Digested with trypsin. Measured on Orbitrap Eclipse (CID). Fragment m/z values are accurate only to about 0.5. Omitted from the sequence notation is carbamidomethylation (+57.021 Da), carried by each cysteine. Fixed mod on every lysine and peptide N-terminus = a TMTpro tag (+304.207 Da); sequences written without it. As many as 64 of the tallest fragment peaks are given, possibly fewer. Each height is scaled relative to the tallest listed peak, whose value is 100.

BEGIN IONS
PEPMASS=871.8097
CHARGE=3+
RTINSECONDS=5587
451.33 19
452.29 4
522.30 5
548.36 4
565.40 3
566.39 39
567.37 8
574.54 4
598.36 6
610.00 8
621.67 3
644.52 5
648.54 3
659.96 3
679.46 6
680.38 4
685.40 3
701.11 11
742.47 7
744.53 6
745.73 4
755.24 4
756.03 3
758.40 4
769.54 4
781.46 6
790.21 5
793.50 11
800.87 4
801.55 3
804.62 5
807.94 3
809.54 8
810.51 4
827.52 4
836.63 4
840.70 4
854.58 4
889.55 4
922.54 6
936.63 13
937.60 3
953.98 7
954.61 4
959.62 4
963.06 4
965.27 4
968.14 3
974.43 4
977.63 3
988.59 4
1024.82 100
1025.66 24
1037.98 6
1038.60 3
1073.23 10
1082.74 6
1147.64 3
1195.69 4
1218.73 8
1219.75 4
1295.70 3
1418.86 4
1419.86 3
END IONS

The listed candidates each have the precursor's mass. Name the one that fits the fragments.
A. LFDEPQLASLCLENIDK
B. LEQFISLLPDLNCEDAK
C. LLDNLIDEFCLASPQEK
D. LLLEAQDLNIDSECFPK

LFDEPQLASLCLENIDK, labeled A. Matched b and y ions by option: 16 for A, 2 for B, 2 for C and 3 for D.

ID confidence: confident
Assignments: {"451.33": "y(1)", "566.39": "y(2)", "679.46": "y(3)", "793.50": "y(4)", "922.54": "y(5)", "1195.69": "y(7)", "598.36": "y(7)^2", "854.58": "y(12)^2", "565.40": "b(2)", "809.54": "b(4)", "1147.64": "b(7)", "1218.73": "b(8)", "610.00": "b(8)^2", "1418.86": "b(10)", "1024.82": "b(15)^2", "701.11": "b(10)-18^2", "1073.23": "b(16)-18^2", "452.29": "y(1) 13C", "567.37": "y(2) 13C", "810.51": "b(4) 13C", "1219.75": "b(8) 13C", "1419.86": "b(10) 13C"}